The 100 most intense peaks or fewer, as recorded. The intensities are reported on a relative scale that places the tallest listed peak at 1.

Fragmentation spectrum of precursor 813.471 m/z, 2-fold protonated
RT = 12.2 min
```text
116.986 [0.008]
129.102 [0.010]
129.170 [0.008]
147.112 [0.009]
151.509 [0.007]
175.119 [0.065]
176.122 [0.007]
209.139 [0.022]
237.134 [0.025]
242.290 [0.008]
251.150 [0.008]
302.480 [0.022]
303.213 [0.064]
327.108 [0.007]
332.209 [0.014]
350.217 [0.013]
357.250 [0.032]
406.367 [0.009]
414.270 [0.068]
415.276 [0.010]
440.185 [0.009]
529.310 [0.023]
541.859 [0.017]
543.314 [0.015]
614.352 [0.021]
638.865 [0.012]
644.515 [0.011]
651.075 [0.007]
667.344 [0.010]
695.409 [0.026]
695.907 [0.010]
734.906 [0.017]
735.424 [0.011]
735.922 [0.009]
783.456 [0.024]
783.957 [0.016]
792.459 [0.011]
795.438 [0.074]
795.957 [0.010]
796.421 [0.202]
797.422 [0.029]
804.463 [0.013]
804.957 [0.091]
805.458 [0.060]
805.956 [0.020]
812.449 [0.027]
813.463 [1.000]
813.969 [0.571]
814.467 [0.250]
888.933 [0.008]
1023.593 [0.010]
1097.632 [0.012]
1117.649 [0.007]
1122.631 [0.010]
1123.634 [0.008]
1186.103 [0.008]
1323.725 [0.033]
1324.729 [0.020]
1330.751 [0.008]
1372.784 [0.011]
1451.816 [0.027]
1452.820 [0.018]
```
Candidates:
1. HVLHVQLNRPEKR - 0.90
PTMs: none
Chemical formula: C71H120N26O18
Monoisotopic mass: 1624.9274 Da
Matched intensity: 76%
From protein: Delta(3,5)-Delta(2,4)-dienoyl-CoA isomerase, mitochondrial (Ech1, Q62651)
Residues: 65-77
Fragment matches: p++ = 813.463, p++ M+1 = 813.969, p++ M+2 = 814.467, p-NH3++ = 804.957, y1+ = 175.119, y2+ = 303.213, p-NH3++ M+1 = 805.458, b11+ = 1323.725, b12+ = 1451.816, y11++ = 695.409, b2+ = 237.134, y4+ = 529.310, a2+ = 209.139, b11+ M+1 = 1324.729, p-NH3++ M+2 = 805.956, b12+ M+1 = 1452.820, b3-H2O+ = 332.209, b3+ = 350.217, p-H2O++ = 804.463, y10++ = 638.865, b9+ = 1097.632, y11-NH3+ = 1372.784, y9-NH3+ = 1122.631, y11++ M+1 = 695.907, y9-NH3+ M+1 = 1123.634, internal LH = 251.150, y1+ M+1 = 176.122

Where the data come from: The specimen is from Rattus norvegicus. Conditions of this sample: material: cardiac mitochondria; treatment: ex vivo ischemia-reperfusion; medium: hyperglycemic Krebs-Henseleit buffer. Peptides were generated by digestion with trypsin. The instrument was Q Exactive HF.